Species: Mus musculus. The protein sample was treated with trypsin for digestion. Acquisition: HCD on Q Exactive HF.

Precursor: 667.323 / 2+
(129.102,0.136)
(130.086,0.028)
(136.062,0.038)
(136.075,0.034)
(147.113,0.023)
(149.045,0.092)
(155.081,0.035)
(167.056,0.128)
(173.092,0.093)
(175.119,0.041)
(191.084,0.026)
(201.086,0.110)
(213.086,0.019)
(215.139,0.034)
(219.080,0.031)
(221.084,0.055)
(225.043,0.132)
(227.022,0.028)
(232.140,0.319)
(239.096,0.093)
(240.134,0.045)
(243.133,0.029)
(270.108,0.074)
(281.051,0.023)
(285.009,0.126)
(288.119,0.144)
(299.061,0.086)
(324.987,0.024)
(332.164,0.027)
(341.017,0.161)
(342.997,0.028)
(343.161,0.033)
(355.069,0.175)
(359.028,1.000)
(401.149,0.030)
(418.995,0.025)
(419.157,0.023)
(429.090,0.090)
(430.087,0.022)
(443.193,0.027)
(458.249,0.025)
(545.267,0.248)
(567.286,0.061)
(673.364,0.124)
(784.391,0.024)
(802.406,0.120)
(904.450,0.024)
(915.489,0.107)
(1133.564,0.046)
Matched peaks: 175.119 = y(1); 232.140 = y(2); 545.267 = y(5); 673.364 = y(6); 802.406 = y(7); 915.489 = y(8); 458.249 = y(8)^2+; 1133.564 = y(10); 567.286 = y(10)^2+; 201.086 = b(2); 288.119 = b(3); 419.157 = b(4); 784.391 = y(7)-H2O; 270.108 = b(3)-H2O; 401.149 = b(4)-H2O; 173.092 = a(2); 332.164 = int(SML)
Candidate sequences:
- AESMLEKPTDGR (0.99)
Molecular formula: C54H92N16O21S
Calculated mass: 1332.6344 Da
Bonds covered: 8 of 11
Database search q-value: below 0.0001
Source protein: Angiotensin-converting enzyme (Ace, P09470)
Protein's organism: Mus musculus
Observed mass: 1332.631 Da
Termini: one end was not made by the enzyme